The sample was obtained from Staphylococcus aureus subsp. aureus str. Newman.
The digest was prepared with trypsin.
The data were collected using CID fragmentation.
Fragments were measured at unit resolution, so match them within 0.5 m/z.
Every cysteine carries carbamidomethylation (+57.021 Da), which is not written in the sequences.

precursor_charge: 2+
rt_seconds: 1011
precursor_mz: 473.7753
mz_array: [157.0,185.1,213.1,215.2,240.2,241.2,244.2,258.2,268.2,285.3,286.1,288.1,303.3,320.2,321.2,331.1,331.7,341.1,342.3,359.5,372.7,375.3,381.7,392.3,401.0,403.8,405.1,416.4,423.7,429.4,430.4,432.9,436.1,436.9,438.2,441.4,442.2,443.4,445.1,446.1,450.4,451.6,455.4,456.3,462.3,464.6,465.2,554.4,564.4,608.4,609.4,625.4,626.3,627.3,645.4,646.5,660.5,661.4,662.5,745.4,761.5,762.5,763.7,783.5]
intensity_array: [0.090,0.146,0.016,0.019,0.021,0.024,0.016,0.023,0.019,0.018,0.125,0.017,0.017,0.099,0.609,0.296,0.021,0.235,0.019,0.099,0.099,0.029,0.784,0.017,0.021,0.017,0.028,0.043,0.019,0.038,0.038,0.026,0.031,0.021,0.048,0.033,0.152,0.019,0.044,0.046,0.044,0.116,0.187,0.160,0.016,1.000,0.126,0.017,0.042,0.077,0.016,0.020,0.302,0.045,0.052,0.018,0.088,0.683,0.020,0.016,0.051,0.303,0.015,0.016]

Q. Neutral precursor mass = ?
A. Result 945.536 Da; calc: (m/z − 1.00728) × 2.

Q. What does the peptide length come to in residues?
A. Length: 8 residues.

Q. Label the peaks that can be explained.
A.
ion	m/z
y2 +K[Label:13C(6)15N(2)]R[Label:13C(6)15N(4)]	321.2
y4 +QD	564.4
y5 +P	661.4
y5(2+)	331.1
y6 +T	762.5
b3 +AIT	286.1
b6 +PQD	626.3
b6-18	608.4
a2	157.0
a3	258.2
y1 or b2	185.1
y6-18(2+) or b7-18(2+)	372.7
y6(2+) or b7(2+)	381.7
precursor-18(2+)	464.6
b6-18 13C	609.4
b6 13C	627.3
y5 13C	662.5
y6 13C	763.7

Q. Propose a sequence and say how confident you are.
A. AITPQDK[Label:13C(6)15N(2)]R[Label:13C(6)15N(4)]
Certainty: confident

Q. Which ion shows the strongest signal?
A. The signal at m/z 464.6 corresponds to precursor-18(2+), namely the whole peptide after loss of water.

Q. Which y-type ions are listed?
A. y2, y4, y5 and y6.

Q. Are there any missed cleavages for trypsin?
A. Missed cleavages: none.

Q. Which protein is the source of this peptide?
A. UPF0637 protein NWMN_0972 (NWMN_0972, A6QFW2), residues 173 to 180.